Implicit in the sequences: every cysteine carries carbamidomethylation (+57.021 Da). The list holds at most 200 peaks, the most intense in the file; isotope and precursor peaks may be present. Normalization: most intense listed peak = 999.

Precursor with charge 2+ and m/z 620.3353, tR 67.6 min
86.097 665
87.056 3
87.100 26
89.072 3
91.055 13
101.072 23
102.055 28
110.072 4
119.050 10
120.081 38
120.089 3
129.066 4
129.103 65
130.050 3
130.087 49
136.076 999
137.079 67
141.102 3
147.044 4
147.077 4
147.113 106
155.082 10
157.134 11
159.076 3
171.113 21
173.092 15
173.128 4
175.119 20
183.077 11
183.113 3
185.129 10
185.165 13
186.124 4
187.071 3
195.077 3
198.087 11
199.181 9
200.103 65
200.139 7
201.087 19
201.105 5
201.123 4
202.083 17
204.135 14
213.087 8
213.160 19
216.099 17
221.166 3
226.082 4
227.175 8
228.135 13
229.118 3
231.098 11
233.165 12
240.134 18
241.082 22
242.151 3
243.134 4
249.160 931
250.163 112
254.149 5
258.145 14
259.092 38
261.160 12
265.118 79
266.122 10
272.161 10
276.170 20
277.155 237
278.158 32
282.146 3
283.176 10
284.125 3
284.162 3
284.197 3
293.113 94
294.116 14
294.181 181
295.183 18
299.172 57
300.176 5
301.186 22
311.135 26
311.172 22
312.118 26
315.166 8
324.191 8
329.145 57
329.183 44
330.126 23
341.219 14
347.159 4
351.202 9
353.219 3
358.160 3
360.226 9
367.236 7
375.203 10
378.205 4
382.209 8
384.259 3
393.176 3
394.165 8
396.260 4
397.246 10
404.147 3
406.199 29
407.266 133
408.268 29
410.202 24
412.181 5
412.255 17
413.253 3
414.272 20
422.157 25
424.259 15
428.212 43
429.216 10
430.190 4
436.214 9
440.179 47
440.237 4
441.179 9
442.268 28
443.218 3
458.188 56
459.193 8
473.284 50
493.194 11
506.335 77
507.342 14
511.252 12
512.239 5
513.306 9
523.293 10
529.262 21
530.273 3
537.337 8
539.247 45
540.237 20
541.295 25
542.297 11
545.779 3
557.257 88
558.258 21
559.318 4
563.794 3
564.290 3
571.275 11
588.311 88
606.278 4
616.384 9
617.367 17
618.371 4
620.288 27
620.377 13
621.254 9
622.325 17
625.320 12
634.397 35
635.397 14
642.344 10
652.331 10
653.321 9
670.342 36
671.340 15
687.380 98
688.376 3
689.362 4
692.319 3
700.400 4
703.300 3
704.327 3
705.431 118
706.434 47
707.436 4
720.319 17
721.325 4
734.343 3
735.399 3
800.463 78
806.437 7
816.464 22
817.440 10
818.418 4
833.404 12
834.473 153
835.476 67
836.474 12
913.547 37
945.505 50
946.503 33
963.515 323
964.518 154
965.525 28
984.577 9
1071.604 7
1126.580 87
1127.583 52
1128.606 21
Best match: LYEEAQVIFK (99%)
PTMs: none | Elemental formula: C59H90N12O17 | Calculated mass: 1238.6547 Da | Bond coverage: 9 of 9 | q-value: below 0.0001 | From protein: Extracellular solute-binding protein, family 5 (Pden_1671, A1B2M4) | Location: 488-497 | Observed mass: 1238.656 Da | Stretches of unproven order: none
Assigned peaks:
86.097 → immonium L/I
87.100 → immonium L/I 13C
101.072 → immonium Q
102.055 → immonium E
120.081 → immonium F
129.103 → y1-18
130.087 → y1-17
136.076 → immonium Y
137.079 → immonium Y 13C
147.113 → y1
173.092 → int(EA-28)
183.077 → int(EA-18)
185.165 → int(VI-28)
200.103 → int(AQ)
200.139 → int(QV-28)
201.087 → int(EA)
201.105 → int(AQ) 13C
213.160 → int(VI)
228.135 → int(QV)
231.098 → int(EE-28)
233.165 → int(IF-28)
241.082 → int(EE-18)
249.160 → a2
250.163 → a2 13C
259.092 → int(EE)
261.160 → int(IF)
265.118 → int(YE-28)
266.122 → int(YE-28) 13C
276.170 → y2-18
277.155 → b2
278.158 → b2 13C
293.113 → int(YE)
294.116 → int(YE) 13C
294.181 → y2
295.183 → y2 13C
299.172 → int(AQV)
300.176 → int(AQV) 13C
311.135 → int(EAQ-18)
329.145 → int(EAQ)
341.219 → int(QVI)
353.219 → y6^2
360.226 → int(VIF)
378.205 → a3
404.147 → int(YEE-18)
406.199 → b3
407.266 → y3
408.268 → y3 13C
412.255 → int(AQVI)
422.157 → int(YEE)
428.212 → int(EAQV)
429.216 → int(EAQV) 13C
458.188 → int(EEAQ)
459.193 → int(EEAQ) 13C
493.194 → int(YEEA)
506.335 → y4
507.342 → y4 13C
563.794 → y9^2
564.290 → y9^2 13C
606.278 → b5
617.367 → y5-17
618.371 → y5-17 13C
634.397 → y5
635.397 → y5 13C
705.431 → y6
706.434 → y6 13C
707.436 → y6 13C2
734.343 → b6
816.464 → y7-18
817.440 → y7-17
833.404 → b7
834.473 → y7
835.476 → y7 13C
836.474 → y7 13C2
945.505 → y8-18
946.503 → y8-18 13C
963.515 → y8
964.518 → y8 13C
965.525 → y8 13C2
1126.580 → y9
1127.583 → y9 13C
Apparently also in the isolation window: IGSALLVNGAGLR [z=2] - b2 171.113, y1 175.119, b3 258.145, b4 329.183, b5 442.268, y5 473.284

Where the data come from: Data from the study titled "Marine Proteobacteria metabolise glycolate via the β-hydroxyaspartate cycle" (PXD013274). The biological material was derived from Paracoccus denitrificans PD1222. Experimental condition: strain: PD1222; material: cells; time: mid-exponential phase; extract: SDS lysate, tryptic peptides (SP3). The proteins underwent trypsin digestion. Instrument of acquisition: Q Exactive.